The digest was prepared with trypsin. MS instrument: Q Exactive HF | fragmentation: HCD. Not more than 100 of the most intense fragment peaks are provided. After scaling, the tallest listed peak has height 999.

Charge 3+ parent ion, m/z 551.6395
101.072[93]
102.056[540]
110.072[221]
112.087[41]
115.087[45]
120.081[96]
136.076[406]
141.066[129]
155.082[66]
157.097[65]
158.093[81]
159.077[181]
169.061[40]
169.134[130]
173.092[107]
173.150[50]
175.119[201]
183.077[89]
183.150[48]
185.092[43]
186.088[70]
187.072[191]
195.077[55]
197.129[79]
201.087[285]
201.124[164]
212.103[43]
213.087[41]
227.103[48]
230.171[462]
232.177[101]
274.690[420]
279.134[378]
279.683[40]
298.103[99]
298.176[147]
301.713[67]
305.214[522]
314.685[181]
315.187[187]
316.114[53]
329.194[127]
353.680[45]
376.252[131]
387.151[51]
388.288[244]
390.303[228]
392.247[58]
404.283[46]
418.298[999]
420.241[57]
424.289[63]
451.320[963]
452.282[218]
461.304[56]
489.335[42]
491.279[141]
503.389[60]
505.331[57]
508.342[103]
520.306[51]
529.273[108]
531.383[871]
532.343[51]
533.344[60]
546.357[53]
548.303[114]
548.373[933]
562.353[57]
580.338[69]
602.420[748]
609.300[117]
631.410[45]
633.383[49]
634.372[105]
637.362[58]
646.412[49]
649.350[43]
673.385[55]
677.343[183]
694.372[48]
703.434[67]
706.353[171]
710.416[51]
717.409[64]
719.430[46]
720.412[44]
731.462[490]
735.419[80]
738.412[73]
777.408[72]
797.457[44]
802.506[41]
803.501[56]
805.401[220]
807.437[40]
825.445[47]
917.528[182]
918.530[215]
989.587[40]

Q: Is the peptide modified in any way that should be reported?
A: Yes; a TMTpro tag on the N-terminus.

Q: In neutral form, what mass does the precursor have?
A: Taking the proton mass 1.00728 off the m/z and then multiplying by 3 gives 1651.897 Da.

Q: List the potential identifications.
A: [TMTpro]-LLDGLNGHAEPGR, firm

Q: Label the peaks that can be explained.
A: Imm-E at 102.056, Imm-H at 110.072, Imm-R-NH3 at 112.087, y1-NH3 at 158.093, y1 at 175.119, tag ion at 305.214, y3 at 329.194, a1 at 390.303, b1 at 418.298, a2 at 503.389, y5 at 529.273, b2 at 531.383, y12-H2O++ at 609.300, b3 at 646.412, b4 at 703.434
Apparently also in the isolation window: [TMTpro]-LIAEADANPK[TMTpro], charge 3, m/z 550.66; its peaks: y1 at 451.320, y2 at 548.373, b3 at 602.420, b4 at 731.462, b5 at 802.506, b6 at 917.528